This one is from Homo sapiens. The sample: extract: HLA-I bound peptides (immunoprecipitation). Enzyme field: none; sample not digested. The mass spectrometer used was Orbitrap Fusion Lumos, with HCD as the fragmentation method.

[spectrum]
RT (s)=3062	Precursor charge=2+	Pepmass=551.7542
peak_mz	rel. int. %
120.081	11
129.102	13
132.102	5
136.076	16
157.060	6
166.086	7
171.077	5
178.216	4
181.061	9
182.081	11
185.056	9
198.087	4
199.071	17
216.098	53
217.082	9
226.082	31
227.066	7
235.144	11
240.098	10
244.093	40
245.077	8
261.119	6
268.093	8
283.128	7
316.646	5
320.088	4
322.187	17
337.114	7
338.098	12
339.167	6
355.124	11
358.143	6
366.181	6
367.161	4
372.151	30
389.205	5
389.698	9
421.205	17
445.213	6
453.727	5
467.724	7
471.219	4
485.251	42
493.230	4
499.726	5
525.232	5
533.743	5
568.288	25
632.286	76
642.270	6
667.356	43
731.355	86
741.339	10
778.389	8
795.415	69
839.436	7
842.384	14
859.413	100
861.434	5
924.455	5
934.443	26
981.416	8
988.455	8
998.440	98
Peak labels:
166.086 → y1 +F
322.187 → y2 +R
485.251 → y3 +Y
632.286 → y4 +M(ox)
316.646 → y4++
731.355 → y5 +V
366.181 → y5++
859.413 → y6 +Q
988.455 → y7 +E
244.093 → b2 +NE
372.151 → b3 +Q
471.219 → b4 +V
568.288 → y4-CH4SO
667.356 → y5-CH4SO
795.415 → y6-CH4SO
842.384 → y6-NH3
924.455 → y7-CH4SO
226.082 → b2-H2O
227.066 → b2-NH3
355.124 → b3-NH3
216.098 → a2
120.081 → Imm-F
136.076 → Imm-Y
Possible sequences:
* NEQVM(ox)YRF | firm, 99%
Matched intensity: 63% | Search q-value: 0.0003 | Protein's organism: Homo sapiens | Measured neutral mass: 1101.494 Da | Residues whose order the peaks leave open: none